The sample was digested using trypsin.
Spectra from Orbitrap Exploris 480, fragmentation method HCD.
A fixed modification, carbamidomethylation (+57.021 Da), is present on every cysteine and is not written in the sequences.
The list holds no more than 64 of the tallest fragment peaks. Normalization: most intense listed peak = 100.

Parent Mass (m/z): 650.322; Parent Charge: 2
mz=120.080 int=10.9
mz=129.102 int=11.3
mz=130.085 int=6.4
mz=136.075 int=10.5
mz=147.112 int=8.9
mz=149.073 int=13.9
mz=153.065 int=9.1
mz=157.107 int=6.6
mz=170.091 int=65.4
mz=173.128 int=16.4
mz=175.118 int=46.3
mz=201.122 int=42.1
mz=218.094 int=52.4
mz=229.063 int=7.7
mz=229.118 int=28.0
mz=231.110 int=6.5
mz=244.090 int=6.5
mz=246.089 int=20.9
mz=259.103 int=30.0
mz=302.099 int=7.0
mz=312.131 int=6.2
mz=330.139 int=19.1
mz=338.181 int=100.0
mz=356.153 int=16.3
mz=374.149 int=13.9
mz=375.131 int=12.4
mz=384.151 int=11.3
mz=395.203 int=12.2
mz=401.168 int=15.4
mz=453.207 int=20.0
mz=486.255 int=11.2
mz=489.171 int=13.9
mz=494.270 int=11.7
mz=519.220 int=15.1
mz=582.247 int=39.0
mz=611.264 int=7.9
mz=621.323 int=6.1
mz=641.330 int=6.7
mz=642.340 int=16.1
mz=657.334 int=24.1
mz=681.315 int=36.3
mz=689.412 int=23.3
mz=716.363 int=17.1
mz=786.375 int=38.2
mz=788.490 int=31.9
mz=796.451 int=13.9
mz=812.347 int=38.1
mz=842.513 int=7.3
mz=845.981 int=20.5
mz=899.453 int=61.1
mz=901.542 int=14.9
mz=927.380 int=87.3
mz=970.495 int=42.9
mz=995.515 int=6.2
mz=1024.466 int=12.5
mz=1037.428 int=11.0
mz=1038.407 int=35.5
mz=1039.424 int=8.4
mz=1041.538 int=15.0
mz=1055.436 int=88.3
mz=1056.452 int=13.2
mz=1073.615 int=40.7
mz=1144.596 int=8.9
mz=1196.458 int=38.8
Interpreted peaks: 175.118 = y1 +R | 338.181 = y2 +Y | 395.203 = y3 +G | 494.270 = y4 +V | 657.334 = y5 +Y | 786.375 = y6 +E | 899.453 = y7 +L | 970.495 = y8 +A | 1041.538 = y9 +A | 259.103 = b3 +SGN | 330.139 = b4 +A | 157.107 = y1-H2O | 312.131 = b4-H2O | 384.151 = b5-NH3 | 231.110 = a3 | 136.075 = Y immonium
Plausible peptides: {"SGNAALEYVGYR": "99%"}
Modifications: none
Formula: C57H86N16O19
Monoisotopic mass: 1298.6255 Da
Bonds covered: 9 of 11
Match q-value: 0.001
Neutral mass: 1298.629 Da
Order not shown by the fragments: S1-N3